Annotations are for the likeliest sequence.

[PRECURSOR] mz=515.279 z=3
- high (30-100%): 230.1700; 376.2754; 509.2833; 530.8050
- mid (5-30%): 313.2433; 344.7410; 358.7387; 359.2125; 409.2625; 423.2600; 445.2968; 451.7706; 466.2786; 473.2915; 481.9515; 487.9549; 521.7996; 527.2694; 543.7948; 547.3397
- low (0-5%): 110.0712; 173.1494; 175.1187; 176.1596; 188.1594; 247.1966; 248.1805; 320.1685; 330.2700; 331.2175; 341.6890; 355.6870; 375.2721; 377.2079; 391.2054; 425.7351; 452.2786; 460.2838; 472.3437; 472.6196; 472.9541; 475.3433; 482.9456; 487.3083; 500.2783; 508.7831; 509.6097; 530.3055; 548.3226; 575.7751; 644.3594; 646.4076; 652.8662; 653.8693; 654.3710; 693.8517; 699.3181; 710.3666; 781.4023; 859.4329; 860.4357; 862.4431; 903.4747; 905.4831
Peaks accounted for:
- cleaved tag, 230.1700
- a1, 331.2175
- b2^2+, 358.7387
- b1, 359.2125
- y1, 376.2754
- b3^2+, 423.2600
- b4^2+, 451.7706
- internal K(+229.16)E, 487.3083
- b5-H2O^2+, 500.2783
- b5^2+, 509.2833
- y2, 527.2694
- b6-H2O^2+, 575.7751
- y4, 699.3181
Top hit: (+229.16)-EK(+229.16)EGDC(+47.98)K(+229.16), probability 0.90
Mods: a TMT 6/10/11-plex tag on the N-terminus, a TMT 6/10/11-plex tag on K2, trioxidation on C6 and a TMT 6/10/11-plex tag on K7
Chemical formula: C55[13C]12H113N12[15N]3O23S
Matched intensity: 47%
Bond coverage: 6 of 6
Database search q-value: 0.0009
Protein match: Laminin subunit alpha-2 (Lama2, Q60675)
Protein positions: 2316-2322
Precursor neutral mass: 1542.815 Da
Residues whose order the peaks leave open: none

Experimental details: The sample was prepared from Mus musculus. Proteins were digested with trypsin. The mass spectrometer used for acquisition was Orbitrap Fusion Lumos.